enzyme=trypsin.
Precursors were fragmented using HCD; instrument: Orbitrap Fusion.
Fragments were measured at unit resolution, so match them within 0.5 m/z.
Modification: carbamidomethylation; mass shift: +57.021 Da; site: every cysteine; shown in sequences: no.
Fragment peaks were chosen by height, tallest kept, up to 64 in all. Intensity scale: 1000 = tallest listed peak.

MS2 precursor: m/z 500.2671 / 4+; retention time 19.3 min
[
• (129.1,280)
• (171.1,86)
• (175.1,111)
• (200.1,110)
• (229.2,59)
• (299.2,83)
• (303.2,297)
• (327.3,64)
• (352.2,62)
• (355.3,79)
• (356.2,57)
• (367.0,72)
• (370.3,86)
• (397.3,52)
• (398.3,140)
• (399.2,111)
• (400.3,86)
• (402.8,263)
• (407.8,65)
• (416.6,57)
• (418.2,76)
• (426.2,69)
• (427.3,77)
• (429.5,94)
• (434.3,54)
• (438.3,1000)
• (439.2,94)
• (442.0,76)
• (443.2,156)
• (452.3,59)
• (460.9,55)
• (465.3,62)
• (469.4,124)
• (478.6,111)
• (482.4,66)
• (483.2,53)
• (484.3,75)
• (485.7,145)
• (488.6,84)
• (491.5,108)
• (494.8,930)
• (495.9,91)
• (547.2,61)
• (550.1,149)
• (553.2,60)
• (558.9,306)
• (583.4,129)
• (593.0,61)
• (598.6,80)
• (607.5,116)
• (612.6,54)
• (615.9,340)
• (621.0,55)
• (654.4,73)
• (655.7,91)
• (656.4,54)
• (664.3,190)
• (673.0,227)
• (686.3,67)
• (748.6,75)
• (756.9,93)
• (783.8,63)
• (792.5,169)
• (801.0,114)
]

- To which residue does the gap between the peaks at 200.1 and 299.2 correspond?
  The observed gap, 99.1, agrees with the residue mass of valine (V), 99.1.

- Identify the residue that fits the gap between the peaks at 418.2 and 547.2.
  The gap is 129.0, which matches glutamate (E), residue mass 129.0.

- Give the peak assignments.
  175.1 = y1; 303.2 = y3; 418.2 = y4; 547.2 = y5; 352.2 = y6²⁺; 402.8 = y7²⁺; 438.3 = y8²⁺; 494.8 = y9²⁺; 558.9 = y10²⁺; 615.9 = y11²⁺; 673.0 = y12²⁺; 801.0 = y16²⁺; 200.1 = b2; 299.2 = b3; 398.3 = b4; 469.4 = b5; 583.4 = b7; 654.4 = b8; 229.2 = y2-NH3; 686.3 = y6-NH3; 452.3 = b5-NH3; 370.3 = a4

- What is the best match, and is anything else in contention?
  AKVVAGGANNQLATREDGAR
Chance of being right: 0.99

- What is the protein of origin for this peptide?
  Amino acid dehydrogenase (HKX05_17305, A0A7Y7QTQ6, Sphingomonas sanguinis), residues 255 to 274 (not unique: other genes encoding it, 4).

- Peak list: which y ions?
  y1, y3, y4, y5, y6, y7, y8, y9, y10, y11, y12 and y16.

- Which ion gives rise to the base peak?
  m/z 438.3 = y8²⁺; the last 8 residues (ATREDGAR), charge 2+.